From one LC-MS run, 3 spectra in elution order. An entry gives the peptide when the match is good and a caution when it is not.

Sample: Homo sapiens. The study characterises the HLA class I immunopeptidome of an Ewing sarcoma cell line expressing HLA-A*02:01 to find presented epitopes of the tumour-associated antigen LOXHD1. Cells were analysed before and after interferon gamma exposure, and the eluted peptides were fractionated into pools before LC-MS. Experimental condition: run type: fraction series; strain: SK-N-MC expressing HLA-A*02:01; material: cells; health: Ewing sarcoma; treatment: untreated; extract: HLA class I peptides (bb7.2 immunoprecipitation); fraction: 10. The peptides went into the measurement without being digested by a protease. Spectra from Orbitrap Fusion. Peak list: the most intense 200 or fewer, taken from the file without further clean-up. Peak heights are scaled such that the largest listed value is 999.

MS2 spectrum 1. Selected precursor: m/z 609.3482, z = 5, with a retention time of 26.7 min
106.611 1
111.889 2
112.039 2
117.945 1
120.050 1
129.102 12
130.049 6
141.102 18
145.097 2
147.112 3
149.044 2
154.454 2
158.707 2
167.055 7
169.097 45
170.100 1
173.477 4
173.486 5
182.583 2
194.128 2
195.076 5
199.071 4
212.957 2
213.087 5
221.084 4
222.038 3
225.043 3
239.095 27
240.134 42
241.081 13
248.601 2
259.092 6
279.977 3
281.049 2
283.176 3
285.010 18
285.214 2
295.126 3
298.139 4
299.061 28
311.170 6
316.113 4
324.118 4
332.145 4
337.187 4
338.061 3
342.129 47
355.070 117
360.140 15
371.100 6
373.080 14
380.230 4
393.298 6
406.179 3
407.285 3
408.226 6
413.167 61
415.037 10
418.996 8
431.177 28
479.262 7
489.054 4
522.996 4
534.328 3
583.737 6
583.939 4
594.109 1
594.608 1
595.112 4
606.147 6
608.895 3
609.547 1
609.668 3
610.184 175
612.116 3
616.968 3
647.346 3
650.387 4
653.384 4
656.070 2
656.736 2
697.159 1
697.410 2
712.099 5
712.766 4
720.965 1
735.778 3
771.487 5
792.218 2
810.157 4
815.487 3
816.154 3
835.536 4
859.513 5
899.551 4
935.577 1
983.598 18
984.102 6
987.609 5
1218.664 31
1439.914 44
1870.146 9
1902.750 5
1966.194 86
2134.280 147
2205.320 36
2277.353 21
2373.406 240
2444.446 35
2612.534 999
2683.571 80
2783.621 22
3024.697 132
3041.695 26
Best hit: unidentified

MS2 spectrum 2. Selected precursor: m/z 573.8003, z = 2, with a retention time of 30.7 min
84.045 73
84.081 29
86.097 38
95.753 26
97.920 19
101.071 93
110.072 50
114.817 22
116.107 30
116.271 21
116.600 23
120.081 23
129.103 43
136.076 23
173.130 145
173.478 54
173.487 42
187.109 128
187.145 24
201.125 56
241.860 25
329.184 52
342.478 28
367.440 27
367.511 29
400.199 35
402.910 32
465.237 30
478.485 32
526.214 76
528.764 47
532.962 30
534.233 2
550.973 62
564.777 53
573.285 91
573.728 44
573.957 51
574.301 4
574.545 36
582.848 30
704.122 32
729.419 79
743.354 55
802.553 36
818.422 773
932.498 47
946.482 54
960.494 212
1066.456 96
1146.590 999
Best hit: SLQPYRSQPA
Match confidence: 65%
Fragment annotation: 84.05: Imm-Q-NH3, 86.10: Imm-L/I, 101.07: Imm-Q, 136.08: Imm-Y, 173.13: a2, 187.11: y2, 201.13: b2, 329.18: b3, 818.42: y7, 932.50: a8, 946.48: y8, 960.49: b8

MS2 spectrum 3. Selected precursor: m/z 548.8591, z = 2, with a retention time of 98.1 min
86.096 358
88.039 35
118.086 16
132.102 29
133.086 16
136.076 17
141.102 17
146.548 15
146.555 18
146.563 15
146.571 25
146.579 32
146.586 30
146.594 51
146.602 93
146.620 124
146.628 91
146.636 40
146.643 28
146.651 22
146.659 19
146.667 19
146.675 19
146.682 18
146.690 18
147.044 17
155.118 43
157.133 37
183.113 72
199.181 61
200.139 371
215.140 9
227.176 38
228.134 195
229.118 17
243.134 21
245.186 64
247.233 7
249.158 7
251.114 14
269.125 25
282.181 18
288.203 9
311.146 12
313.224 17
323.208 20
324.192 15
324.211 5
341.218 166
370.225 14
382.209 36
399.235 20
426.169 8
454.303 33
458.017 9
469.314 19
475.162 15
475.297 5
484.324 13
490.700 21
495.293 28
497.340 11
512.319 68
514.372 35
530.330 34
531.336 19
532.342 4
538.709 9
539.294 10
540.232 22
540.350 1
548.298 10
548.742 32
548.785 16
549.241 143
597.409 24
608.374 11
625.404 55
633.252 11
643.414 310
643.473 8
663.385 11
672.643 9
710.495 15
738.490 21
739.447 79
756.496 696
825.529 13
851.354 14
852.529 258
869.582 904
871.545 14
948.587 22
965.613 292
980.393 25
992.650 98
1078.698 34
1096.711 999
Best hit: NLLIERILL
Match confidence: 95%
From protein: Protein timeless homolog (TIMELESS, Q9UNS1)
Fragment annotation: 86.10: Imm-L/I, 132.10: y1, 200.14: a2, 215.14: internal IE-CO, 227.18: y2-H2O, 228.13: b2, 243.13: internal IE, 245.19: y2, 313.22: a3, 323.21: b3-H2O, 324.19: b3-NH3, 324.21: b3-H2O 13C, 341.22: b3, 370.23: b6^2+, 399.24: internal IER, 454.30: b4, 497.34: y4-NH3, 512.32: internal LIER, 514.37: y4, 540.35: prec-NH3^2+, 625.40: y5-H2O, 643.41: y5, 738.49: y6-H2O, 739.45: b6, 756.50: y6, 852.53: b7, 869.58: y7, 948.59: b8-NH3, 965.61: b8, 1096.71: prec